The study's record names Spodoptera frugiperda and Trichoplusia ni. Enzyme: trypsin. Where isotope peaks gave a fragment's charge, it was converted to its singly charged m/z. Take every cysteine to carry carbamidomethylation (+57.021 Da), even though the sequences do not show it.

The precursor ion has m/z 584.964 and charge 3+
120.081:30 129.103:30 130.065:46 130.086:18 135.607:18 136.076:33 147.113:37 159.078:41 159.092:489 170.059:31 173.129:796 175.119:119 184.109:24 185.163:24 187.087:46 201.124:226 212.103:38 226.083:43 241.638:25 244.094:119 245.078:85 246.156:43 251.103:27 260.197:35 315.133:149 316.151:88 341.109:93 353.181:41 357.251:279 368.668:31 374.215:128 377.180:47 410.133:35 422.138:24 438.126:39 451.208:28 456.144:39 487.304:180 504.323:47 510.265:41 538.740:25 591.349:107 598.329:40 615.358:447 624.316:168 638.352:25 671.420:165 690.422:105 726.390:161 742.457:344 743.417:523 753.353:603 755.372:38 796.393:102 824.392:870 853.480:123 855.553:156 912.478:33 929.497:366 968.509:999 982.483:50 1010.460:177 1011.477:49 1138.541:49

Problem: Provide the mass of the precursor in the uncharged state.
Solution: It comes to 1751.870 Da, via (m/z − 1.00728) × 3.

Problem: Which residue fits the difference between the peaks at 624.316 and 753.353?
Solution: The gap equals 129.037 and corresponds to glutamate (E), which has a residue mass of 129.043.

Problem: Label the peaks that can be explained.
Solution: 175.119 is y1 +R, 246.156 is y2 +A, 374.215 is y3 +Q, 487.304 is y4 +L, 615.358 is y5 +Q, 743.417 is y6 +Q, 929.497 is y7 +W, 510.265 is b4, 624.316 is b5 +N, 753.353 is b6 +E, 377.180 is b6++, 824.392 is b7 +A, 598.329 is y5-NH3, 726.390 is y6-NH3, 912.478 is y7-NH3, 368.668 is b6-NH3++, 796.393 is a7, 226.083 is NE-H2O internal, 244.094 is NE internal, 315.133 is NEA internal, 159.092 is imm W

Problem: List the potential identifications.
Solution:
- [-17.0265]-QREINEAWQQLQAR [confident, 99%]